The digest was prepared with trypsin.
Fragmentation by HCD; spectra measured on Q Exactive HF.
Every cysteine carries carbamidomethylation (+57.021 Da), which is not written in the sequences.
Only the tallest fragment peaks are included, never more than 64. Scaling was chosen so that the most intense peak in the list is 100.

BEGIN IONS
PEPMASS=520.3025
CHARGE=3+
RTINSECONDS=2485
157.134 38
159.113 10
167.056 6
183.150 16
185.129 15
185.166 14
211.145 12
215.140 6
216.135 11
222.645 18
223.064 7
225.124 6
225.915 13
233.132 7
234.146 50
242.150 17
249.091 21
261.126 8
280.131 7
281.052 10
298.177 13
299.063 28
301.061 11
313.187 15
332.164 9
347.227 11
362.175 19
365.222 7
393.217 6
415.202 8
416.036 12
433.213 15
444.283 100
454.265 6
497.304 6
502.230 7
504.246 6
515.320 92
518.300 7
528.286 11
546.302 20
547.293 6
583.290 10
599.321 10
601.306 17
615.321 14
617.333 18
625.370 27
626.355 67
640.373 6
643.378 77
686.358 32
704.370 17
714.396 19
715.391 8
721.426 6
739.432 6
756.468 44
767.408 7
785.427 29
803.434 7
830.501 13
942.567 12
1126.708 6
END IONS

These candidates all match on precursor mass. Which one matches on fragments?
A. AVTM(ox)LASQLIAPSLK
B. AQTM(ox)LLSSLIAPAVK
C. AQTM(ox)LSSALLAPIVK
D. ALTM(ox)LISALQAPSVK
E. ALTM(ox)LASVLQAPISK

ALTM(ox)LASVLQAPISK (E).

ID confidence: 99%
Annotated peaks: 234.146 y2, 347.227 y3, 444.283 y4, 222.645 y4^2, 515.320 y5, 643.378 y6, 756.468 y7, 942.567 y9, 185.129 b2, 433.213 b4, 546.302 b5, 617.333 b6, 704.370 b7, 803.434 b8, 216.135 y2-H2O, 497.304 y5-H2O, 625.370 y6-H2O, 626.355 y6-NH3, 313.187 y6-H2O^2, 739.432 y7-NH3, 415.202 b4-H2O, 528.286 b5-H2O, 599.321 b6-H2O, 686.358 b7-H2O, 785.427 b8-H2O, 157.134 a2, 518.300 a5, 183.150 internal-PI-CO, 211.145 internal-PI, 215.140 internal-LT, 233.132 internal-M(ox)L-CO, 242.150 internal-LQ, 249.091 internal-TM(ox), 261.126 internal-M(ox)L, 298.177 internal-PIS, 332.164 internal-M(ox)LA, 362.175 internal-LTM(ox)